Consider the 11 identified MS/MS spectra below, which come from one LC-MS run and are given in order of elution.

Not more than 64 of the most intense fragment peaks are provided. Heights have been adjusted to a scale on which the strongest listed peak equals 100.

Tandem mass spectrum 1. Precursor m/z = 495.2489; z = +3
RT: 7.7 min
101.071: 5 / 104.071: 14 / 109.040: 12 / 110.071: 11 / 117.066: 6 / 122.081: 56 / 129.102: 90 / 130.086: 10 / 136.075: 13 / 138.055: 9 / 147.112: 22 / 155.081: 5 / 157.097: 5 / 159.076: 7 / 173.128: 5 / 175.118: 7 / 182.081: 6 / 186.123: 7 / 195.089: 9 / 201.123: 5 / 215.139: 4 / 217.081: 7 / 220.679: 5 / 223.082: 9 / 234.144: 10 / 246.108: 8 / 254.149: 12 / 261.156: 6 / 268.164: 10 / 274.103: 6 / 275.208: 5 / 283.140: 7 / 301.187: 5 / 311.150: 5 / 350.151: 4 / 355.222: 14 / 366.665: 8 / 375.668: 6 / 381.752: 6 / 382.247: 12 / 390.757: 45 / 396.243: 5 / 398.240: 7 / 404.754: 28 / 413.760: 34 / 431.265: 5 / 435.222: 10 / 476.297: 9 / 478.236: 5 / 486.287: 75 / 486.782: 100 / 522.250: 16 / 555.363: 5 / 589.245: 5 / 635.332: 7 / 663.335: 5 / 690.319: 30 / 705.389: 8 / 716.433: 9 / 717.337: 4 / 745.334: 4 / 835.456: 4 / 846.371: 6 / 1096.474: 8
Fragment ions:
m/z 147.112: y1
m/z 261.156: y2
m/z 435.222: y4
m/z 522.250: y5
m/z 635.332: y6
m/z 835.456: y8
m/z 375.668: b7^2+
m/z 129.102: y1-H2O
m/z 130.086: y1-NH3
m/z 155.081: b2-CH4SO
m/z 366.665: b7-H2O^2+
m/z 110.071: Imm-H
ID: AM[+15.9949]GHHVTVISSSNK
Confidence: 90%
Also possible: none
PTMs: oxidation on M2
Bond coverage: 7 of 13
Source protein: Cinnamyl alcohol dehydrogenase 5 (CAD5, O49482)
Order taken from the database: A1-V6

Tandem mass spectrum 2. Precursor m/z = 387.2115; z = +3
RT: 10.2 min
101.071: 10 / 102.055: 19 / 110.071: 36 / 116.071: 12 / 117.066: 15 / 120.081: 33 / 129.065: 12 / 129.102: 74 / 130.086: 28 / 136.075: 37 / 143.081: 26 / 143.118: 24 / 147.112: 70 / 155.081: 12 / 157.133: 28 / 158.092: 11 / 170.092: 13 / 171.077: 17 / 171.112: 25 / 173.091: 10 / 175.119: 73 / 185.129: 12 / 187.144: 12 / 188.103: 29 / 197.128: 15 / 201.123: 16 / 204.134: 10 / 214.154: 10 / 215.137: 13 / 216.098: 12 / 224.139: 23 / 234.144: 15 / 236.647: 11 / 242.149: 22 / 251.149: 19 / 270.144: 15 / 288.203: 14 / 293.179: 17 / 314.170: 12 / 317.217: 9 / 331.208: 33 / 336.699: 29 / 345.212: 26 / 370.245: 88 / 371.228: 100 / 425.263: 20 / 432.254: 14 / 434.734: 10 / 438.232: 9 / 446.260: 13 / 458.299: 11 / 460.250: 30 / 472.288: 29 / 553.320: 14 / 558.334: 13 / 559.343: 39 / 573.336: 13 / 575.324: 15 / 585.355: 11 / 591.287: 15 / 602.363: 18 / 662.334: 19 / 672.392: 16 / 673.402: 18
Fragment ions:
m/z 175.119: y1
m/z 288.203: y2
m/z 425.263: y3
m/z 553.320: y4
m/z 434.734: y7^2+
m/z 158.092: y1-NH3
m/z 101.071: Imm-Q
m/z 110.071: Imm-H
m/z 136.075: Imm-Y
ID: KYSDIQHIR
Confidence: 90%
Also possible: none
PTMs: none
Bond coverage: 5 of 8
Order taken from the database: K1-Y2, S3-I5

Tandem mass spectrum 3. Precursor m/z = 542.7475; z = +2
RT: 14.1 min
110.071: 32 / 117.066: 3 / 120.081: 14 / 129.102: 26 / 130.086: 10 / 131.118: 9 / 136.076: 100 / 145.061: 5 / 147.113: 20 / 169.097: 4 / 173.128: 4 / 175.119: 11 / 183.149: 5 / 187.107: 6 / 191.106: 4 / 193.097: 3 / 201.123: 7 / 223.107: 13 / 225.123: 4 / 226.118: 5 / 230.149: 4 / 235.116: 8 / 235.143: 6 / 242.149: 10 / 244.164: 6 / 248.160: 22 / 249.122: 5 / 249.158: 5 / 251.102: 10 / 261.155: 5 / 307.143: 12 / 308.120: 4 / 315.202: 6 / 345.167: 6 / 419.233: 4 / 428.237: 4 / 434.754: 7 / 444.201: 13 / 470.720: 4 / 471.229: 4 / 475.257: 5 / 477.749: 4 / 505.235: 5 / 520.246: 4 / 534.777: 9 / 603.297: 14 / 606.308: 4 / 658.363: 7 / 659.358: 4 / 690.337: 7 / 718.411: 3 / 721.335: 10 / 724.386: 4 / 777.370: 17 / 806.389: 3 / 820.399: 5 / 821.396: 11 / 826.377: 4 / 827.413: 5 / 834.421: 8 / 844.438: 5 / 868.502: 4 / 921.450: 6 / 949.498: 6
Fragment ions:
m/z 147.113: y1
m/z 307.143: y2
m/z 444.201: y3
m/z 690.337: y5
m/z 777.370: y6
m/z 470.720: y7^2+
m/z 145.061: b2
m/z 308.120: b3
m/z 129.102: y1-H2O
m/z 130.086: y1-NH3
m/z 117.066: a2
m/z 110.071: Imm-H
m/z 120.081: Imm-F
m/z 136.076: Imm-Y
ID: SGYSFVHC[+57.0215]K
Confidence: 99%
Also possible: none
PTMs: carbamidomethylation on C8
Bond coverage: 6 of 8
Order taken from the database: S1-G2, F5-V6
Probable co-eluting peptide: YSIDESAATK [z=2] - y2 248.160, b2 251.102, y6 606.308, y7 721.335, y8 834.421, y9 921.450

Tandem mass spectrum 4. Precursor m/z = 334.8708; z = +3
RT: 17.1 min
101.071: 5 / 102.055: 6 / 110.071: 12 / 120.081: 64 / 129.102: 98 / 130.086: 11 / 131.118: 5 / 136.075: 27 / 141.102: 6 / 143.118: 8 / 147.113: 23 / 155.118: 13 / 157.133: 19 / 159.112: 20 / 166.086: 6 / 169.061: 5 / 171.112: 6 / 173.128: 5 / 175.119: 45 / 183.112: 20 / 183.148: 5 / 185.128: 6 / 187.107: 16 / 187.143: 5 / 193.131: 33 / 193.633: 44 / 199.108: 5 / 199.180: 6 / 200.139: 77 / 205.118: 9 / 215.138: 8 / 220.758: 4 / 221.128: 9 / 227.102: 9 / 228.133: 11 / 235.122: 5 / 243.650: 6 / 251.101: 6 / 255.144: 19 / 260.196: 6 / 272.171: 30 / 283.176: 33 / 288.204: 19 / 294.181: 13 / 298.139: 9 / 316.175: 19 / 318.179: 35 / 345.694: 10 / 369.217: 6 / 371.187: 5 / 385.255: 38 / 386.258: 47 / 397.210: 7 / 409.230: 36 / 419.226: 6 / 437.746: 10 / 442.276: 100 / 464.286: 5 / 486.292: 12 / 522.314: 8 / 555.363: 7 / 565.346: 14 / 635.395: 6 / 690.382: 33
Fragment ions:
m/z 147.113: y1
m/z 294.181: y2
m/z 464.286: y4
m/z 690.382: y6
m/z 345.694: y6^2+
m/z 185.128: b2
m/z 129.102: y1-H2O
m/z 130.086: y1-NH3
m/z 157.133: a2
m/z 102.055: Imm-E
m/z 120.081: Imm-F
ID: LAKPEAVFK
Confidence: 99%
Also possible: none
PTMs: none
Bond coverage: 5 of 8
Order taken from the database: L1-A2, P4-E5, A6-V7

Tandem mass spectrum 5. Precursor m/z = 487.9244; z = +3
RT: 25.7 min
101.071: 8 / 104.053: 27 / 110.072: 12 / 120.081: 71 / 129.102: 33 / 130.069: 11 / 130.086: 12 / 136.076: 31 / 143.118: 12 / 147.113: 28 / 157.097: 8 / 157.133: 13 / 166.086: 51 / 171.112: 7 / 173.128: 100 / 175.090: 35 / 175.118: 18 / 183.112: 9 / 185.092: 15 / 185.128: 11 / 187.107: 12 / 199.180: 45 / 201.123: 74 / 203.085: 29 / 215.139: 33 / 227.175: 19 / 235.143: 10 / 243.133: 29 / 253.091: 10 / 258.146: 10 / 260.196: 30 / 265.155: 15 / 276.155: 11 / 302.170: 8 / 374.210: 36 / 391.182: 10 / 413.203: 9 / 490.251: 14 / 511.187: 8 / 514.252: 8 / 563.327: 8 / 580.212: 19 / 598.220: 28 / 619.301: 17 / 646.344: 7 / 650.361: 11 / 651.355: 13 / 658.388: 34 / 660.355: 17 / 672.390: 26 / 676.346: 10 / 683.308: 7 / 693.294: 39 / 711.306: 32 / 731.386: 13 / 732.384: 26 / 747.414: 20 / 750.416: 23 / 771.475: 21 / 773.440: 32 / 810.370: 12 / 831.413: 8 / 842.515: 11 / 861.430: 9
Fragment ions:
m/z 147.113: y1
m/z 276.155: y2
m/z 391.182: y3
m/z 490.251: y4
m/z 302.170: y5^2+
m/z 660.355: y6
m/z 129.102: y1-H2O
m/z 130.086: y1-NH3
m/z 258.146: y2-H2O
m/z 130.069: y2-NH3^2+
m/z 731.386: parent^2+
m/z 120.081: Imm-F
ID: KPVDGFSAGLVDEK
Confidence: 90%
Also possible: none
PTMs: none
Bond coverage: 6 of 13
Source protein: Ubiquitin-conjugating enzyme E2 14 (UBC14, P42747)
Order taken from the database: K1-A8

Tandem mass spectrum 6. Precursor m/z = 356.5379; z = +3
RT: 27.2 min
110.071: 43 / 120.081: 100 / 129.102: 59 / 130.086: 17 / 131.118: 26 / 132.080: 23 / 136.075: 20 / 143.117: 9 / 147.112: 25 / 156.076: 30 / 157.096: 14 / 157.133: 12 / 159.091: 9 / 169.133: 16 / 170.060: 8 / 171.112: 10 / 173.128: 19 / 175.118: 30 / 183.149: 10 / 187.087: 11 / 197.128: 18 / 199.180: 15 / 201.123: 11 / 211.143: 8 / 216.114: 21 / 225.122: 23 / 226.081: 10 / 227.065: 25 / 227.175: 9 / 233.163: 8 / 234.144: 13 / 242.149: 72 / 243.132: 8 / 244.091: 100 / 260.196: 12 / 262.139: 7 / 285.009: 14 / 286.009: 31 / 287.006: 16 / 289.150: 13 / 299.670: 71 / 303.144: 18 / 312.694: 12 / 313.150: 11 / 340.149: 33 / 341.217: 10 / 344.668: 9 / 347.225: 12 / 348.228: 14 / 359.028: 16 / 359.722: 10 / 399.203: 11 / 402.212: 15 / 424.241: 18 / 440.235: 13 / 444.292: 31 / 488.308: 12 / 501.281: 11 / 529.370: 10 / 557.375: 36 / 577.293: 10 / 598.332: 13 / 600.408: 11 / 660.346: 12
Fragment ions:
m/z 147.112: y1
m/z 260.196: y2
m/z 312.694: y5^2+
m/z 129.102: y1-H2O
m/z 130.086: y1-NH3
m/z 216.114: a2
m/z 110.071: Imm-H
m/z 159.091: Imm-W
ID: GWISHVQLK
Confidence: 90%
Also possible: none
PTMs: none
Bond coverage: 3 of 8
Source protein: Vacuolar-sorting protein BRO1 (BRO1, F4HXZ1)
Order taken from the database: G1-S4, H5-Q7

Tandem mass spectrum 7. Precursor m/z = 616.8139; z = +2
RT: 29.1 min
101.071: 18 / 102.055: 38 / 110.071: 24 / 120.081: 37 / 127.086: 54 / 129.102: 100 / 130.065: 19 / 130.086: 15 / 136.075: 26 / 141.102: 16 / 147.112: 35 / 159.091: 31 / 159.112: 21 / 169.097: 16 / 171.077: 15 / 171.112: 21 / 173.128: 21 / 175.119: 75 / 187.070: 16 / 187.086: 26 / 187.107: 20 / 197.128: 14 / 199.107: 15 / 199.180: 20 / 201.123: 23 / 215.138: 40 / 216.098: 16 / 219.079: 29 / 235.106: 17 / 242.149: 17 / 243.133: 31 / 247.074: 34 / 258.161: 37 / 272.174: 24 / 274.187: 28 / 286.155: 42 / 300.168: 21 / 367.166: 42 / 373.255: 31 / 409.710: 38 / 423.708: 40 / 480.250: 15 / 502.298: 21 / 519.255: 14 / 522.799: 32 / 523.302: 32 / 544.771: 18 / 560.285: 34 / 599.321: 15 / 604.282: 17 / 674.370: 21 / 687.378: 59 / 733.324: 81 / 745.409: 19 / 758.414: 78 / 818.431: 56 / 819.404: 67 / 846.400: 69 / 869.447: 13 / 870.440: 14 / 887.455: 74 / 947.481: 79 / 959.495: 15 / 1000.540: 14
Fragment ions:
m/z 175.119: y1
m/z 519.255: y4
m/z 818.431: y7
m/z 947.481: y8
m/z 286.155: b2
m/z 258.161: a2
m/z 101.071: Imm-Q
m/z 102.055: Imm-E
m/z 159.091: Imm-W
ID: VWESLVQSER
Confidence: 90%
Also possible: none
PTMs: none
Bond coverage: 4 of 9
Order taken from the database: V1-W2, S4-V6, Q7-E9
Probable co-eluting peptide: ISHHEEIIEAANEVVR [z=3] - b2 201.123, y2 274.187, y3 373.255, y4 502.298, b5 604.282, y6 687.378, b6 733.324, y7 758.414, y8 887.455, b8 959.495, y9 1000.540

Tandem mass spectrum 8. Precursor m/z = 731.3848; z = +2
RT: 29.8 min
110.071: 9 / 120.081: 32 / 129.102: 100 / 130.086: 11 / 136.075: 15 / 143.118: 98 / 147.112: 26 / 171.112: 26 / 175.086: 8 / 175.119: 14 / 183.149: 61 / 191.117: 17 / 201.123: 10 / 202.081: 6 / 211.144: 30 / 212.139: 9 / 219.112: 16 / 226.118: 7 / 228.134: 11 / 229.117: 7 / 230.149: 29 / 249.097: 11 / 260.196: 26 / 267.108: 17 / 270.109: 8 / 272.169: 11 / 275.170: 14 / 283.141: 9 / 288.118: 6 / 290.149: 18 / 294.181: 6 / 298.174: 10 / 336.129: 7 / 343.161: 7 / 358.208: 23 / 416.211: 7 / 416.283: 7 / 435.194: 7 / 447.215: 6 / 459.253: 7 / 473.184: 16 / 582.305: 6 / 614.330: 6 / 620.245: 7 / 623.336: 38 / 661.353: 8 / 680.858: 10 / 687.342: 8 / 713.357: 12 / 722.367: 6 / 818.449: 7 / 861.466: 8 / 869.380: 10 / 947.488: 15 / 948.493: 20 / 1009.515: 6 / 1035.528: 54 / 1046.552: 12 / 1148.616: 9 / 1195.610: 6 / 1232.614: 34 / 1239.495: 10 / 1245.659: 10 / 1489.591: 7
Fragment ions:
m/z 147.112: y1
m/z 260.196: y2
m/z 416.283: y4
m/z 818.449: y8
m/z 947.488: y9
m/z 1046.552: y10
m/z 1232.614: y12
m/z 680.858: y13^2+
m/z 230.149: b2
m/z 416.211: b4
m/z 129.102: y1-H2O
m/z 130.086: y1-NH3
m/z 212.139: b2-H2O
ID: TKGEVEAEMAGVLK
Confidence: 99%
Also possible: none
PTMs: none
Bond coverage: 8 of 13
Order taken from the database: G3-E4, A7-A10, G11-V12

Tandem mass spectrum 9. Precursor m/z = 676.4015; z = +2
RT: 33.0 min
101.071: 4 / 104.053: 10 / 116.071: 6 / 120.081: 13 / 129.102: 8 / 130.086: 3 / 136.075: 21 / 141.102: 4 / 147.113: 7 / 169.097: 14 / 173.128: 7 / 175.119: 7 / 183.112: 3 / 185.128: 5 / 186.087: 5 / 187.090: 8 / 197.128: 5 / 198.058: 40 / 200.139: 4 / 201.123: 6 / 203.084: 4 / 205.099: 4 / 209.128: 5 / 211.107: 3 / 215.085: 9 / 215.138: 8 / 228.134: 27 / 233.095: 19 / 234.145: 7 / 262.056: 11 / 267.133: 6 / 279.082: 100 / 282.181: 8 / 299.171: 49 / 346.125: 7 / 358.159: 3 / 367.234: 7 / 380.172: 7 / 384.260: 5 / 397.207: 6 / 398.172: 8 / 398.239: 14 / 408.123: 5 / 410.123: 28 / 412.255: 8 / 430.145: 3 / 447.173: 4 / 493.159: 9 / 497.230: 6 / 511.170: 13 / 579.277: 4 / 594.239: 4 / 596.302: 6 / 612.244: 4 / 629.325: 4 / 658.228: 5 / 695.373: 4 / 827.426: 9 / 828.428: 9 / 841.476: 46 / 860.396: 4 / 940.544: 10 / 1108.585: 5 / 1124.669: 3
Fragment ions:
m/z 147.113: y1
m/z 841.476: y8
m/z 940.544: y9
m/z 1124.669: y11
m/z 228.134: b2
m/z 299.171: b3
m/z 412.255: b4
m/z 129.102: y1-H2O
m/z 130.086: y1-NH3
m/z 211.107: b2-NH3
m/z 200.139: a2
m/z 384.260: a4
m/z 398.239: internal NALV
m/z 596.302: internal PENGVV
ID: INALVPENGVVVK
Confidence: 90%
Also possible: none
PTMs: none
Bond coverage: 5 of 12
Order taken from the database: I1-N2, P6-V12

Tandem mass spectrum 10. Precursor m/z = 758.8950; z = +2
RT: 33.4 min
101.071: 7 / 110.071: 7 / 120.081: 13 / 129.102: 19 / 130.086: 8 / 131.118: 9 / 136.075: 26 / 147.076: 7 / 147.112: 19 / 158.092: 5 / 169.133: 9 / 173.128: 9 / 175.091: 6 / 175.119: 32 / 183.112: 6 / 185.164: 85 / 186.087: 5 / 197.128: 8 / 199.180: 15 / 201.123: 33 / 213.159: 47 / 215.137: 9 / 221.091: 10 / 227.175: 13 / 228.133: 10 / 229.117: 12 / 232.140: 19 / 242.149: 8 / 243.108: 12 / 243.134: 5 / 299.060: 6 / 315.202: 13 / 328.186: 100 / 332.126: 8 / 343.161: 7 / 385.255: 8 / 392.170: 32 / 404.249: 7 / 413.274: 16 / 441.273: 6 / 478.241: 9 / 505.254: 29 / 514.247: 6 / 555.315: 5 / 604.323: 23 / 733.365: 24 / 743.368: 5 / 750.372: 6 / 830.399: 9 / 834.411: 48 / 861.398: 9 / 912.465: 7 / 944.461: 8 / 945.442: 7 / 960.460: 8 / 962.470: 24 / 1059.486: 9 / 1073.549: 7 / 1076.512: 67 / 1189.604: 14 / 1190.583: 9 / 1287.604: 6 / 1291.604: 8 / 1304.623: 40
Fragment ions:
m/z 175.119: y1
m/z 232.140: y2
m/z 392.170: y3
m/z 505.254: y4
m/z 604.323: y5
m/z 733.365: y6
m/z 834.411: y7
m/z 962.470: y8
m/z 1076.512: y9
m/z 1189.604: y10
m/z 1304.623: y11
m/z 213.159: b2
m/z 328.186: b3
m/z 441.273: b4
m/z 555.315: b5
m/z 158.092: y1-NH3
m/z 944.461: y8-H2O
m/z 945.442: y8-NH3
m/z 1059.486: y9-NH3
m/z 1287.604: y11-NH3
m/z 185.164: a2
m/z 413.274: a4
m/z 750.372: parent-NH3^2+
m/z 201.123: internal DI-CO
m/z 228.133: internal IN
m/z 229.117: internal DI
m/z 243.108: internal NQ
m/z 343.161: internal DIN
m/z 101.071: Imm-Q
ID: IVDINQTEVLC[+57.0215]GR
Confidence: 99%
Also possible: none
PTMs: carbamidomethylation on C11
Bond coverage: 11 of 12
Order taken from the database: I1-V2

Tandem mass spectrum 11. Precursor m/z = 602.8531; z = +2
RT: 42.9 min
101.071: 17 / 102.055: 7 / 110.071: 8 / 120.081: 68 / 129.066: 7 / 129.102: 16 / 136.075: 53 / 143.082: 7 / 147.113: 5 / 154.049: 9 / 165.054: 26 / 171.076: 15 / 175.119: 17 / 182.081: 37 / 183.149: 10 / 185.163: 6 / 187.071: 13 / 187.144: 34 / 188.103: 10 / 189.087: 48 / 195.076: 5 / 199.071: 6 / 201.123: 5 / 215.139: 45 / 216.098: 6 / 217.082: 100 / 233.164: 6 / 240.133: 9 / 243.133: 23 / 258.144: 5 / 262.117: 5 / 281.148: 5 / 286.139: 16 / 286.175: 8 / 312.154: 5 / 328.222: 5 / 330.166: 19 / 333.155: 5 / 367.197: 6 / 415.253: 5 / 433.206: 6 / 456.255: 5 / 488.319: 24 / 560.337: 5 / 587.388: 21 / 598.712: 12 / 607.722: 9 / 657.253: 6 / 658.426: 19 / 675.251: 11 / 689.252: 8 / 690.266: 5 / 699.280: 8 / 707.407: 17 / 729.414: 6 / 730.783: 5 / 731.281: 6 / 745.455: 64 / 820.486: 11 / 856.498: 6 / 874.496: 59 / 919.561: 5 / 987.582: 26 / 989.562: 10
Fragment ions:
m/z 147.113: y1
m/z 560.337: y6
m/z 707.407: y7
m/z 820.486: y8
m/z 919.561: y9
m/z 187.071: b2
m/z 286.139: b3
m/z 129.102: y1-H2O
m/z 201.123: y2-NH3
m/z 367.197: b4-H2O
m/z 102.055: a1
m/z 258.144: a3
m/z 120.081: Imm-F
ID: EGVVIFTGALAK
Confidence: 99%
Also possible: none
PTMs: none
Bond coverage: 6 of 11
Order taken from the database: E1-G2, T7-A11
Probable co-eluting peptide: SEIESAVSLLR [z=2] - y1 175.119, b2 217.082, b3 330.166, y4 488.319, y5 587.388, y6 658.426, y7 745.455, y8 874.496, y9 987.582

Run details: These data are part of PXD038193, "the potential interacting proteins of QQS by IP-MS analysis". The specimen is from Arabidopsis thaliana. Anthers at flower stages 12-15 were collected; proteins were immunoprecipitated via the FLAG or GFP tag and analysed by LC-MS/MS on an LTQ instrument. Experimental condition: material: anthers; time: flower stage 12-15; genotype: wild type; extract: anti-FLAG immunoprecipitation. Proteolytic enzyme: trypsin. The instrument in this experiment was LTQ; ions were fragmented by HCD.